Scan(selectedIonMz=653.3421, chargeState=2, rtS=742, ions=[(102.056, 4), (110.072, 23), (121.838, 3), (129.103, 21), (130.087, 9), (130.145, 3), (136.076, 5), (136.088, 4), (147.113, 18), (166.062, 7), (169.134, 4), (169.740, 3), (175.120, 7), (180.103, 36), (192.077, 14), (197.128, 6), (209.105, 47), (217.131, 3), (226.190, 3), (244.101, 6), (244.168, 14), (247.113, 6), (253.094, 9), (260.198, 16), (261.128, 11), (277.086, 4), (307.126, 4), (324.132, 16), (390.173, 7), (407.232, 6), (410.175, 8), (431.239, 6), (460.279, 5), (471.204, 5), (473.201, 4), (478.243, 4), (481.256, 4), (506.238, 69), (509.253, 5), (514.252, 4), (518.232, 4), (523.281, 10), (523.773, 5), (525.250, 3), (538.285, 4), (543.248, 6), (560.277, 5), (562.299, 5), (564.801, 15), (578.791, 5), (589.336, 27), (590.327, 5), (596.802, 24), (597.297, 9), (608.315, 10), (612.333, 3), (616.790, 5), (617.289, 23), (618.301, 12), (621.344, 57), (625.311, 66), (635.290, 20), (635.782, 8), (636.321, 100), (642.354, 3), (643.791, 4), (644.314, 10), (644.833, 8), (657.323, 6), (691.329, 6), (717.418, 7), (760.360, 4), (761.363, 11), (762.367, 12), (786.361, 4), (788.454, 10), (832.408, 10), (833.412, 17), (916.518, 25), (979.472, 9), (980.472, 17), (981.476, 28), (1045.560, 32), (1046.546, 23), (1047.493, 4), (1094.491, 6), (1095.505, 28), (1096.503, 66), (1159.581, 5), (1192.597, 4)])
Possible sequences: {"LM(+15.99)EGAAKEAELK": 0.99}
Modified residues: oxidation on M2 | Elemental formula: C55H96N14O20S | Precursor error: +3.9 ppm | Matched intensity: 24% | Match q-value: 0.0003 | Precursor neutral mass: 1304.670 Da | Order taken from the database: G4-A5, K7-E8, A9-E10
Matched peaks: 102.056 -> imm E, 129.103 -> y1-18, 130.087 -> y1-17, 147.113 -> y1, 197.128 -> b2-64, 260.198 -> y2, 261.128 -> b2, 390.173 -> b3, 460.279 -> y4, 518.232 -> b5, 523.281 -> y10(2+), 564.801 -> y11-64(2+), 596.802 -> y11(2+), 621.344 -> p-64(2+), 644.833 -> p-17(2+), 717.418 -> y6, 788.454 -> y7, 916.518 -> y9, 1045.560 -> y10, 1159.581 -> b11, 1192.597 -> y11

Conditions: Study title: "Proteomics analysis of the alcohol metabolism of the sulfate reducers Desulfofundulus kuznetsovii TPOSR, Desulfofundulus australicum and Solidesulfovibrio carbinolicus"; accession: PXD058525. Conditions of this sample: material: cells; genotype: wild type; treatment: electron donor: methanol; dose: 20 mM; medium: sulfate basal medium with cobalt and vitamin B12; time: mid-exponential phase. Digestion protease: trypsin. MS instrument: Orbitrap Exploris 480 | fragmentation: HCD.